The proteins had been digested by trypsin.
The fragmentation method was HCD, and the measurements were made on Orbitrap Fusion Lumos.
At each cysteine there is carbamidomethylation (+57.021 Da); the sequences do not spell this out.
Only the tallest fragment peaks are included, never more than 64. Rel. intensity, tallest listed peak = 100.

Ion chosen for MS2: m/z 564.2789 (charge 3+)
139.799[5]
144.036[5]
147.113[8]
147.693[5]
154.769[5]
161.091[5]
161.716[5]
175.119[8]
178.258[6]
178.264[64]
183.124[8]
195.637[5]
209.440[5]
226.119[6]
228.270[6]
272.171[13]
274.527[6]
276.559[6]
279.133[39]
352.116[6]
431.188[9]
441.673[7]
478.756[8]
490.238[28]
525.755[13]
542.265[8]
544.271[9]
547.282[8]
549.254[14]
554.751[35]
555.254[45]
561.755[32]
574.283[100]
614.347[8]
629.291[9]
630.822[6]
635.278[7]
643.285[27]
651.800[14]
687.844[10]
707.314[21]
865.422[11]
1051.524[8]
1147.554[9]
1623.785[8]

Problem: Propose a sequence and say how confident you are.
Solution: STQNLPAGGPASHSNPR (confident, 99%)

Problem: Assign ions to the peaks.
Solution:
a2	161.09
y1	175.12
PAG internal	226.12
y2	272.17
b4	431.19
y10^2+	490.24
y11^2+	525.76
b5	544.27
y12^2+	574.28
y13^2+	630.82
y14^2+	687.84
y8	865.42
y12	1147.55

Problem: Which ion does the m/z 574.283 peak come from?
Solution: The annotation at m/z 574.283 is y12^2+, which stands for the last 12 residues (PAGGPASHSNPR), charge 2+.